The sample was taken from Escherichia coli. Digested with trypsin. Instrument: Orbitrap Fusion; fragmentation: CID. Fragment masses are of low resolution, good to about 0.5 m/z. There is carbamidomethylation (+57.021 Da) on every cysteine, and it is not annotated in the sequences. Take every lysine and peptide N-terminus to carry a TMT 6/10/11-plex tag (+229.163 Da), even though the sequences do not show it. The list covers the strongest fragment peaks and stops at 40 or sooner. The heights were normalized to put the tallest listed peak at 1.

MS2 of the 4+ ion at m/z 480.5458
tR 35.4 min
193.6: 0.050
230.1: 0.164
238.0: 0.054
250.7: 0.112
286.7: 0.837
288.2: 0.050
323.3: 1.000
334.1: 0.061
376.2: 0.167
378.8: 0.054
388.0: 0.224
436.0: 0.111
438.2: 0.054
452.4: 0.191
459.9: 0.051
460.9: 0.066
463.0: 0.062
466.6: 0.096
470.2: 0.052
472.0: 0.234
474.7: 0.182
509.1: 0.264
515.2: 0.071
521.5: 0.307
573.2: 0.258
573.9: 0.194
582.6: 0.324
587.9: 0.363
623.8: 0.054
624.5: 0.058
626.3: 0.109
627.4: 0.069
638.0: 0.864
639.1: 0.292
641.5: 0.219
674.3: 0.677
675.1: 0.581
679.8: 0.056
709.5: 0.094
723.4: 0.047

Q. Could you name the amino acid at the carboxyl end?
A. Lysine (K).

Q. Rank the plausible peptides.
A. RADAIFIEELRK (99%)

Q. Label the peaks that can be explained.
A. [(193.6, "b1²⁺"), (286.7, "b3²⁺"), (323.3, "y3²⁺"), (376.2, "y1"), (388.0, "y4²⁺"), (452.4, "b6²⁺ or y5²⁺"), (509.1, "y6²⁺ or b7²⁺"), (582.6, "y7²⁺"), (626.3, "b4-NH3"), (638.0, "b9²⁺"), (674.3, "y9²⁺")]

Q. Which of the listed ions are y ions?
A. y1, y3, y4, y7 and y9.

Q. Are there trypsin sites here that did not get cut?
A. The sequence shows 2: after R1 and R11.